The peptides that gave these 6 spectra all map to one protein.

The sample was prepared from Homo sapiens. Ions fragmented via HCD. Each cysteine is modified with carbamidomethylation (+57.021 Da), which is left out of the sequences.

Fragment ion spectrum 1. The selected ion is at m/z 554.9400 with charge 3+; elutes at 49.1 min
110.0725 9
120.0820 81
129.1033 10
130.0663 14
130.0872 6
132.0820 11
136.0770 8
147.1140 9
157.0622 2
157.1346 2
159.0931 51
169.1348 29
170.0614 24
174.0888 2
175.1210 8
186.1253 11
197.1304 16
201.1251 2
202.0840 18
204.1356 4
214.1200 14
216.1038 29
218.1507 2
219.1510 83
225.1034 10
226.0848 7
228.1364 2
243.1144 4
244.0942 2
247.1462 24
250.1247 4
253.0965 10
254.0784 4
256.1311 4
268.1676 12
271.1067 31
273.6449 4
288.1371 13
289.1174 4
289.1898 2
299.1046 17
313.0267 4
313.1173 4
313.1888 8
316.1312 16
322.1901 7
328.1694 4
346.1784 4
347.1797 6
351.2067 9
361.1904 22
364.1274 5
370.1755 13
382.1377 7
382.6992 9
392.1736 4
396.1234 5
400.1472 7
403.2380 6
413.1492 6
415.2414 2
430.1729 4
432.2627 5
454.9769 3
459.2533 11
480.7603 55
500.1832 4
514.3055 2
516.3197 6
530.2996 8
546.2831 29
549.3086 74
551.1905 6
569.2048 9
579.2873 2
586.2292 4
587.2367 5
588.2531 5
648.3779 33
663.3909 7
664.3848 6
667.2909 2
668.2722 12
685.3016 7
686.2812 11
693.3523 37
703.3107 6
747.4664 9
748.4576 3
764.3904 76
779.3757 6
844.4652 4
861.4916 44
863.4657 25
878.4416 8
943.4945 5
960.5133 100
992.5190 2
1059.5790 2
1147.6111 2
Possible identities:
1. WENSSVPVAFSHFR - fairly high, 90%
Interpreted peaks:
- 960.5133: y8
- 120.0820: immonium F
- 764.3904: y6
- 480.7603: y8²⁺
- 159.0931: immonium W
- 693.3523: y5
- 271.1067: internal NSS-H2O
- 546.2831: y4
- 169.1348: internal VP-CO
- 863.4657: y7
- 202.0840: internal NS
- 316.1312: b2
- 197.1304: internal VP
- 288.1371: a2
- 268.1676: internal PVA
- 459.2533: y3
- 686.2812: b6-NH3
- 382.6992: y6²⁺
- 110.0725: immonium H
- 530.2996: y9²⁺
- 175.1210: y1
- 322.1901: y2
- 685.3016: b6-H2O
- 226.0848: internal EN-H2O
- 347.1797: y5²⁺
- 703.3107: b6
- 413.1492: b3-NH3
- 943.4945: y8-NH3
- 289.1174: internal NSS
- 273.6449: y4²⁺
- 500.1832: b4-NH3
- 586.2292: b5-H2O
- 430.1729: b3
- 174.0888: internal NS-CO
- 244.0942: internal EN
- 1059.5790: y9

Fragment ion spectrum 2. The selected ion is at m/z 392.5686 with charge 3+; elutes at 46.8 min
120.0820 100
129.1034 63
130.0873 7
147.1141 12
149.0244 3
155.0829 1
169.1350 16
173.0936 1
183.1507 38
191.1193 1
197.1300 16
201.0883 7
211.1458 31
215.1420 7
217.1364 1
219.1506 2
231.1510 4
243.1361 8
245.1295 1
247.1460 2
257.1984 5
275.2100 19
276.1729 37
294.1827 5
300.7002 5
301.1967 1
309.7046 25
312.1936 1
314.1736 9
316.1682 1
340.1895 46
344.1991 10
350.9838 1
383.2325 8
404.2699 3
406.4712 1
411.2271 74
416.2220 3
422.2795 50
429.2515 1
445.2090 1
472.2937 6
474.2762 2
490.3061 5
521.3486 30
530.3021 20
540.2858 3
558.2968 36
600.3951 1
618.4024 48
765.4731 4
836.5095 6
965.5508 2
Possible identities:
1. PLEAFPVFKK - high, 99%
Interpreted peaks:
- 120.0820: immonium F
- 411.2271: b4
- 129.1034: y1-H2O
- 422.2795: y3
- 618.4024: y5
- 340.1895: b3
- 183.1507: a2
- 276.1729: internal FK
- 558.2968: b5
- 211.1458: b2
- 521.3486: y4
- 309.7046: y5²⁺
- 530.3021: a5
- 275.2100: y2
- 197.1300: internal PV
- 169.1350: internal PV-CO
- 147.1141: y1
- 344.1991: internal FPV
- 314.1736: internal LEA
- 383.2325: a4
- 243.1361: internal LE
- 201.0883: internal EA
- 130.0873: y1-NH3
- 215.1420: internal LE-CO
- 472.2937: internal PVFK
- 836.5095: y7
- 257.1984: y2-H2O
- 765.4731: y6
- 540.2858: b5-H2O
- 404.2699: y3-H2O
- 219.1506: internal VF-CO
- 965.5508: y8
- 474.2762: y8-H2O²⁺
- 247.1460: internal VF
- 316.1682: internal AFP
- 312.1936: a3
- 445.2090: internal EAFP
- 245.1295: internal FP
- 173.0936: internal EA-CO
- 217.1364: internal FP-CO

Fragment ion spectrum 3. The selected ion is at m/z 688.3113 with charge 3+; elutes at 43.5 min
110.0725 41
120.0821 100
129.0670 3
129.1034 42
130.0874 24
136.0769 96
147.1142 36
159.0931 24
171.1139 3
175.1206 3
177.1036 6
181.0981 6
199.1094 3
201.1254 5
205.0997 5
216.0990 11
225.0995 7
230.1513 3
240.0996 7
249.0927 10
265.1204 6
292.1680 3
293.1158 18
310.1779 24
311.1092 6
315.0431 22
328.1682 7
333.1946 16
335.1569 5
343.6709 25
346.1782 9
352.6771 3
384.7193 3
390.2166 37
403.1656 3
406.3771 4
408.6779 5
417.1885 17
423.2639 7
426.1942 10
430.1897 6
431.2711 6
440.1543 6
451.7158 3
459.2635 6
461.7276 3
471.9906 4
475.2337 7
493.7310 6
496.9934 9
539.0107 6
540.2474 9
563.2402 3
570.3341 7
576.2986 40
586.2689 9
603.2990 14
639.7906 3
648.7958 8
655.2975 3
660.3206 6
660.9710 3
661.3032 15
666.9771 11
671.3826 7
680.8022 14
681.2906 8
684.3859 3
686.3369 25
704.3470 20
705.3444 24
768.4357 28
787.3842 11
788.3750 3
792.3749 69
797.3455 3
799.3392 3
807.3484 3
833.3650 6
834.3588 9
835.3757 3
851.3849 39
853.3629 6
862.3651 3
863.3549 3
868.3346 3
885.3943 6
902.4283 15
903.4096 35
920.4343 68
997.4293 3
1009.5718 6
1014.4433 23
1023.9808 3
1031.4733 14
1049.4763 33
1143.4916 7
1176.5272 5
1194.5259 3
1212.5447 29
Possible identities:
1. KTNMQTM[+15.9949]YEQSEWGWK - high, 99%
Interpreted peaks:
- 136.0769: immonium Y
- 792.3749: y6
- 920.4343: y7
- 129.1034: y1-H2O
- 576.2986: y4
- 851.3849: b7
- 390.2166: y3
- 147.1142: y1
- 903.4096: y7-NH3
- 1049.4763: y8
- 1212.5447: y9
- 343.6709: b6-H2O²⁺
- 686.3369: b6-H2O
- 130.0874: y1-NH3
- 705.3444: y5
- 159.0931: immonium W
- 1014.4433: b8
- 704.3470: b6
- 293.1158: internal YE
- 417.1885: b7-H2O²⁺
- 333.1946: y2
- 902.4283: y7-H2O
- 1031.4733: y8-H2O
- 603.2990: b5
- 666.9771: precursor-CH4SO³⁺
- 787.3842: b7-CH4SO
- 216.0990: internal TN
- 249.0927: internal TM[+15.9949]
- 426.1942: b7²⁺
- 834.3588: b7-NH3
- 586.2689: b5-NH3
- 1143.4916: b9
- 475.2337: b4
- 265.1204: internal YE-CO
- 833.3650: b7-H2O
- 430.1897: internal WGW
- 440.1543: internal M[+15.9949]YE
- 311.1092: internal M[+15.9949]Y
- 352.6771: b6²⁺
- 1194.5259: y9-H2O
- 230.1513: b2
- 451.7158: y7-H2O²⁺
- 997.4293: b8-NH3
- 563.2402: b9-H2O²⁺
- 403.1656: internal SEW

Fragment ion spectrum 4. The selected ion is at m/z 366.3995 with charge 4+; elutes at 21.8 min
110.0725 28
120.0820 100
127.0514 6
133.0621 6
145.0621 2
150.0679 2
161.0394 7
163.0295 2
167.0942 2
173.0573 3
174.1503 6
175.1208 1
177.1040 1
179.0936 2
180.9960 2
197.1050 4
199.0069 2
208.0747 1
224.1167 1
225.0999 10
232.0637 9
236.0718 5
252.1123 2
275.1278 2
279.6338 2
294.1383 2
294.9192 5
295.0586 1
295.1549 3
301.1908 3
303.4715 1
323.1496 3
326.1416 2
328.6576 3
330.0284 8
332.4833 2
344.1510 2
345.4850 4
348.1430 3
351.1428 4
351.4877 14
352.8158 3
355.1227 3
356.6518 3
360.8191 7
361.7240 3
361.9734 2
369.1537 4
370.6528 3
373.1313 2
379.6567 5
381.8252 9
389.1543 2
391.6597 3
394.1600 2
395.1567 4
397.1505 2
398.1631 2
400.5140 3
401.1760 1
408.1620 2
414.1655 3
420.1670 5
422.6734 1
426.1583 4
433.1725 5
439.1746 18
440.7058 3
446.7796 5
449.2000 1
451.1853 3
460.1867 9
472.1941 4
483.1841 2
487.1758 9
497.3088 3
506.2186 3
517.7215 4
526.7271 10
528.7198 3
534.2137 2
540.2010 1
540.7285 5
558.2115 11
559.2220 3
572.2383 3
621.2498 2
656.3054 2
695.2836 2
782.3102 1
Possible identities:
1. FGDSHHSHAGGHCG - high, 99%
Interpreted peaks:
- 120.0820: immonium F
- 110.0725: immonium H
- 439.1746: y13³⁺
- 558.2115: y6
- 225.0999: internal SH
- 487.1758: y5
- 460.1867: y9²⁺
- 381.8252: y11³⁺
- 236.0718: y2
- 420.1670: y12³⁺
- 197.1050: internal SH-CO
- 173.0573: internal GD
- 528.7198: y10²⁺
- 348.1430: y7²⁺
- 451.1853: y9-H2O²⁺
- 572.2383: y11²⁺
- 391.6597: y8²⁺
- 352.8158: y10³⁺
- 323.1496: internal HAGG
- 355.1227: y3-H2O
- 695.2836: y7
- 252.1123: internal GGH
- 145.0621: internal GD-CO
- 397.1505: internal GDSH
- 389.1543: b4-H2O
- 326.1416: b9³⁺
- 373.1313: y3
- 275.1278: internal HH
- 177.1040: a2
- 782.3102: y8

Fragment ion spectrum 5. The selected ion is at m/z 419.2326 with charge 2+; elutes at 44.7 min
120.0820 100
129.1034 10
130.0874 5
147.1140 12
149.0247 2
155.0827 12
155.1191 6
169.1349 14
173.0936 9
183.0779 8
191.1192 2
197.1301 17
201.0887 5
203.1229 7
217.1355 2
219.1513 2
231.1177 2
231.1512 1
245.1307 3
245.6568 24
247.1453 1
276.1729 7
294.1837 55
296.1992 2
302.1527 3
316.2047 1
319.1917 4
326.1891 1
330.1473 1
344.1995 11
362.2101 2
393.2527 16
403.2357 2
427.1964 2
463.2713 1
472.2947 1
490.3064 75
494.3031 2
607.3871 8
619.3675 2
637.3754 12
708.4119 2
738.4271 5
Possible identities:
1. EAFPVFK - high, 99%
Interpreted peaks:
- 120.0820: immonium F
- 490.3064: y4
- 294.1837: y2
- 245.6568: y4²⁺
- 197.1301: internal PV
- 393.2527: y3
- 169.1349: internal PV-CO
- 147.1140: y1
- 637.3754: y5
- 344.1995: internal FPV
- 129.1034: y1-H2O
- 173.0936: a2
- 183.0779: b2-H2O
- 276.1729: y2-H2O
- 201.0887: b2
- 130.0874: y1-NH3
- 319.1917: y5²⁺
- 245.1307: internal FP
- 217.1355: internal FP-CO
- 219.1513: internal VF-CO
- 708.4119: y6
- 427.1964: b4-H2O
- 472.2947: y4-H2O
- 330.1473: b3-H2O
- 247.1453: internal VF

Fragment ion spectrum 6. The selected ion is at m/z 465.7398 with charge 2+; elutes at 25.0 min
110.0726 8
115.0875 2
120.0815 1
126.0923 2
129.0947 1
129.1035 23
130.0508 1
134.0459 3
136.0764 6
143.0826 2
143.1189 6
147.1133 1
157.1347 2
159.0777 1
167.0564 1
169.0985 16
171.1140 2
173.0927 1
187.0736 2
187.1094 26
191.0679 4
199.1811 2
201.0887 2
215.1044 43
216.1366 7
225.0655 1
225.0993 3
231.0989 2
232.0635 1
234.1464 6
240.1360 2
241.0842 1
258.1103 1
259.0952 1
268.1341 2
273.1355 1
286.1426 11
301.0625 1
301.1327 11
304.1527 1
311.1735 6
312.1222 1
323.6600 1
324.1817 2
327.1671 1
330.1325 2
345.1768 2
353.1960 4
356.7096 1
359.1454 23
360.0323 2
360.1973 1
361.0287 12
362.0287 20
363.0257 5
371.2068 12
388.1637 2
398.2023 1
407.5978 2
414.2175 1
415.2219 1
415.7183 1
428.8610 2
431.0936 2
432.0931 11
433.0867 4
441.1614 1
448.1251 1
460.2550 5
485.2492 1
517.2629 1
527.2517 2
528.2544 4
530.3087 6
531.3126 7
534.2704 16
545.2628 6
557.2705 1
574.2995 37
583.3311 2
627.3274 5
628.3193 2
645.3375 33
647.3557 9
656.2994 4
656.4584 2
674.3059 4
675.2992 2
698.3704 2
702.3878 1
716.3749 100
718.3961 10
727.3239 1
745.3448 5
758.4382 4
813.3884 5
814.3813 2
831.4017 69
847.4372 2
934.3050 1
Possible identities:
1. VDAANRLGD - high, 99%
Interpreted peaks:
- 716.3749: y7
- 831.4017: y8
- 215.1044: b2
- 574.2995: y5
- 645.3375: y6
- 187.1094: a2
- 286.1426: b3
- 143.1189: internal LG-CO
- 813.3884: y8-H2O
- 460.2550: y4
- 627.3274: b6
- 191.0679: y2
- 134.0459: y1
- 814.3813: y8-NH3
- 171.1140: internal LG
- 115.0875: internal AA-CO
- 143.0826: internal AA
- 698.3704: y7-H2O
- 268.1341: b3-H2O
- 187.0736: internal DA
- 557.2705: y5-NH3
- 159.0777: internal DA-CO
- 304.1527: y3
- 258.1103: internal DAA

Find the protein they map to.
N-alpha-acetyltransferase 40 (NAA40, Q86UY6).

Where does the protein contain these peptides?
VDAANRLGD (29-37), PLEAFPVFKK (38-47), EAFPVFK (40-46), KTNMQTMYEQSEWGWK (78-93), WENSSVPVAFSHFR (112-125), FGDSHHSHAGGHCG (220-233).

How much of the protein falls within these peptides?
63 of 237 residues (27%).